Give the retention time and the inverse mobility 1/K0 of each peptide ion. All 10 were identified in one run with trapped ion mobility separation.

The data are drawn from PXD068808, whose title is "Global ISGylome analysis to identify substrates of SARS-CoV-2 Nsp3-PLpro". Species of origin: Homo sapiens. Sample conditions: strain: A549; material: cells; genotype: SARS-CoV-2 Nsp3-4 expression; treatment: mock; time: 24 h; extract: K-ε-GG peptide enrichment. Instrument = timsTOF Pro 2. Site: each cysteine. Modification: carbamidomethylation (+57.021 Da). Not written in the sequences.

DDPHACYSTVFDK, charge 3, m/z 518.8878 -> 1/K0 0.742, RT 29.1 min
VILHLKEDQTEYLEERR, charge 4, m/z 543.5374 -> 1/K0 0.780, RT 29.4 min
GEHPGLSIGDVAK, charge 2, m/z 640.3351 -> 1/K0 0.905, RT 28.0 min
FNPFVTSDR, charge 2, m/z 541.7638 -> 1/K0 0.840, RT 33.5 min
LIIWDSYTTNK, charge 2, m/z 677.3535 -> 1/K0 0.899, RT 38.7 min
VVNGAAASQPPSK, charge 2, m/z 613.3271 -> 1/K0 0.837, RT 17.1 min
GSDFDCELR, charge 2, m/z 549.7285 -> 1/K0 0.815, RT 27.0 min
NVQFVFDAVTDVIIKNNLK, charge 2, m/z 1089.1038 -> 1/K0 1.229, RT 53.3 min
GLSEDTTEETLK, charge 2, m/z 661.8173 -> 1/K0 0.880, RT 25.3 min
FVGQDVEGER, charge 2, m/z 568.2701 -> 1/K0 0.824, RT 23.7 min